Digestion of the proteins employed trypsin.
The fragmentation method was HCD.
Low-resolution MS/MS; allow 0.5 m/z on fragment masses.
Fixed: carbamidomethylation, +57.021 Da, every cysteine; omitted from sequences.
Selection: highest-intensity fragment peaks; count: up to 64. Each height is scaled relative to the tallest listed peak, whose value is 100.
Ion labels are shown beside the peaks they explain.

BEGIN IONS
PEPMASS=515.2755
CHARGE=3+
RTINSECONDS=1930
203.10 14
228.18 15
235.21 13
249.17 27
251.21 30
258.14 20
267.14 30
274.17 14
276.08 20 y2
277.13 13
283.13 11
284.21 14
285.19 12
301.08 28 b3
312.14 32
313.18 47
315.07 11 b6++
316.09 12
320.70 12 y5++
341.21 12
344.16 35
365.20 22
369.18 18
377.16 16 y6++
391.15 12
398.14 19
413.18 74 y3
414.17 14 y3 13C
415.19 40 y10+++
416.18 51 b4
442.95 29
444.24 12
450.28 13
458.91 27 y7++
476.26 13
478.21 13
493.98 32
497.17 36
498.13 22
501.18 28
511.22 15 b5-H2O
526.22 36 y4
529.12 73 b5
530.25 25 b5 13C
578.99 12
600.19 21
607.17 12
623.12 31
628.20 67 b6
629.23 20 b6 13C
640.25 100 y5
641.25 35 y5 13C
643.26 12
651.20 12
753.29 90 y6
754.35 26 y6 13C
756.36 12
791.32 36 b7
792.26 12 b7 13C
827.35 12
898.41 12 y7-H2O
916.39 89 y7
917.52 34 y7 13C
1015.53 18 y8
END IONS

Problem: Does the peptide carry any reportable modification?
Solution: No, nothing to report.

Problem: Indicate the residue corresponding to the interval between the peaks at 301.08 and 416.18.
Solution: The spacing of 115.10 matches aspartate (D), whose residue mass is 115.03.

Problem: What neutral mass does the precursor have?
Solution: Result 1542.805 Da; calc: (m/z − 1.00728) × 3.

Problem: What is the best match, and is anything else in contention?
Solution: GKDDIVYLNLHEK (almost certain)

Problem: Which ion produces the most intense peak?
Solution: At m/z 640.25 the ion is y5, which denotes the last 5 residues (NLHEK), charge 1+.

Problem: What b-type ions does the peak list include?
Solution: b3, b4, b5, b6 and b7.